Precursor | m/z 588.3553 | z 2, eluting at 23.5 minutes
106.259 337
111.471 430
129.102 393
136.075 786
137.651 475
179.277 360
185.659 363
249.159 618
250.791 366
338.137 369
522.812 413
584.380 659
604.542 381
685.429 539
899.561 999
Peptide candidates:
  IYTLTPVIQK (90%)
Mods: none
Calculated monoisotopic mass: 1174.6962 Da
Precursor mass error: -0.1 ppm
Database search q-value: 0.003
Protein match: CRISPR-associated endoribonuclease Cas6 (cas6, A0A4P9CD68)
Residues: 116-125
Taxon: Eubacterium maltosivorans
Observed mass: 1174.696 Da
Stretches of unproven order: I1-Y2, T3-L4, P6-K10
Marked peaks:
- 584.380: y5
- 685.429: y6
- 899.561: y8
- 129.102: y1-H2O
- 522.812: y9-H2O^2
- 249.159: a2
- 136.075: immonium Y

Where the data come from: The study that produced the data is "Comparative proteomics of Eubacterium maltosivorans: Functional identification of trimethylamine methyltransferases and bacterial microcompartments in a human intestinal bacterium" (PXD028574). Origin (species): Eubacterium maltosivorans. Sample details: material: cells; medium: basal medium with 2.5 g/L peptone and 2.5 g/L yeast extract; time: late exponential phase. Digested with trypsin. MS2 spectra: HCD, acquired on Orbitrap Exploris 480.